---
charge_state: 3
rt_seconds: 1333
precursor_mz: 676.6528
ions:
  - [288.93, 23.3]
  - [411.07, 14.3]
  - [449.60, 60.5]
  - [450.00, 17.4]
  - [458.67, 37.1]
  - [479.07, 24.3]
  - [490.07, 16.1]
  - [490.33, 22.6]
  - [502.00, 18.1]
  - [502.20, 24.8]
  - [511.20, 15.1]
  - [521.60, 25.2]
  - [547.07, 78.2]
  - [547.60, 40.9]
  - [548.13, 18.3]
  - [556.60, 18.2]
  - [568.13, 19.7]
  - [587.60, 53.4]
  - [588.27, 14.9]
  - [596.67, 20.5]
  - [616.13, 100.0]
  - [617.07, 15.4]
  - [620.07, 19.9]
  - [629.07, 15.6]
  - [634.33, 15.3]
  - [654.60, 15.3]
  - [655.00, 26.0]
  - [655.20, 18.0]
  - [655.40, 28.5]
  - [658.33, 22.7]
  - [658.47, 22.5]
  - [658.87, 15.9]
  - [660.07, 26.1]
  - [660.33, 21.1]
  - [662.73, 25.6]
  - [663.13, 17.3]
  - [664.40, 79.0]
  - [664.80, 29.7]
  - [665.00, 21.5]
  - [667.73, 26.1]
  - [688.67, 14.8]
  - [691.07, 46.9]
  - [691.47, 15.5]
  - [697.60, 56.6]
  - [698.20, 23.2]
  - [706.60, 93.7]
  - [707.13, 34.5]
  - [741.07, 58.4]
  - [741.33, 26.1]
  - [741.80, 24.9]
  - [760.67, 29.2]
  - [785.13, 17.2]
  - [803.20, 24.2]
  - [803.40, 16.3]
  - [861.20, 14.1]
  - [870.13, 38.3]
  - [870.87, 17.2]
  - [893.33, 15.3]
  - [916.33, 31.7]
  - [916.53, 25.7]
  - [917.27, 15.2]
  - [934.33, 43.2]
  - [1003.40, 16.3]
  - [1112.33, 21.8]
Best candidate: [+304.2071]-GGSGGGGS[-18.0106]ISGGGYGSGGGSGGR
Conf.: outside chance, 20%
Lower-ranked matches: [+304.2071]-GGS[-18.0106]GGGGSISGGGYGSGGGSGGR (outside chance, 10%); none of these (favoured, 70%)
Annotation, assuming the first: 547.07: y(7); 741.07: b(16) 2+; 697.60: b(15) 2+; 587.60: b(13) 2+; 691.07: y(9); 870.13: b(20) 2+; 916.33: b(9); 803.20: b(8); 288.93: y(3); 1112.33: y(14); 620.07: b(5); 556.60: y(14) 2+; 1003.40: b(10); 490.07: y(6); 634.33: y(8)

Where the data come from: The sample derives from Homo sapiens. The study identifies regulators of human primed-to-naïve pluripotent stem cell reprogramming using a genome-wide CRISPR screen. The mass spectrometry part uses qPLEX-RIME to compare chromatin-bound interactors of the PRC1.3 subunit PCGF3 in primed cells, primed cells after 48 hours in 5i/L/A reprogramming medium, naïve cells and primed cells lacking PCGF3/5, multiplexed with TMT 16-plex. Conditions of this sample: material: pluripotent stem cell chromatin; extract: anti-PCGF3+5 chromatin immunoprecipitation (RIME). Proteins were cut into peptides with trypsin. MS2 spectra: CID, acquired on Orbitrap Fusion Lumos. Fragment m/z values are accurate only to about 0.5.